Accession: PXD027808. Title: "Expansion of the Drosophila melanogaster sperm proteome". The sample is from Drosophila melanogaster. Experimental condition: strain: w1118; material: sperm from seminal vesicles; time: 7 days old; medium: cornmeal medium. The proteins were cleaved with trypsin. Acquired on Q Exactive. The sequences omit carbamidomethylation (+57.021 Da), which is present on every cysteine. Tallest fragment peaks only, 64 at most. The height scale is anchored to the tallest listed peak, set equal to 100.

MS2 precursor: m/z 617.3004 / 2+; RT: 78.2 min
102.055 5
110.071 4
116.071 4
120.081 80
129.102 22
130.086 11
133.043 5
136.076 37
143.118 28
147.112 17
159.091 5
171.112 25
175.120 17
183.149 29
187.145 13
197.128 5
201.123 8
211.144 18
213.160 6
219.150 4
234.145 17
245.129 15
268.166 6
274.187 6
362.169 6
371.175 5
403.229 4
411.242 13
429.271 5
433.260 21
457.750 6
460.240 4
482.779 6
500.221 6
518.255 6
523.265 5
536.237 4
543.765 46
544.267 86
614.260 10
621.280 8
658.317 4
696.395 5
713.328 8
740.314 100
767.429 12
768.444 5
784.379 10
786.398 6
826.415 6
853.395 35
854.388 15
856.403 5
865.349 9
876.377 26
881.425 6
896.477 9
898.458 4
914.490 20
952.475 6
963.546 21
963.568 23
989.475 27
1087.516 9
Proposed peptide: FPLW(diox)NFYSK, probability 90%
Modified residues: dioxidation on W4
Formula: C62H80N12O15
Precursor error: -0.3 ppm
From protein: Cytosol aminopeptidase (S-Lap1, Q9VSM6)
Location: 461-469
Taxon: Drosophila melanogaster
Measured neutral mass: 1232.586 Da
Order not shown by the fragments: F6-Y7
Labelled peaks:
120.081,imm(F)
129.102,y1-H2O
130.086,y1-NH3
136.076,imm(Y)
147.112,y1
159.091,imm(W)
234.145,y2
245.129,b2
543.765,y8(2+)
544.267,y4
658.317,y5
876.377,y6
989.475,y7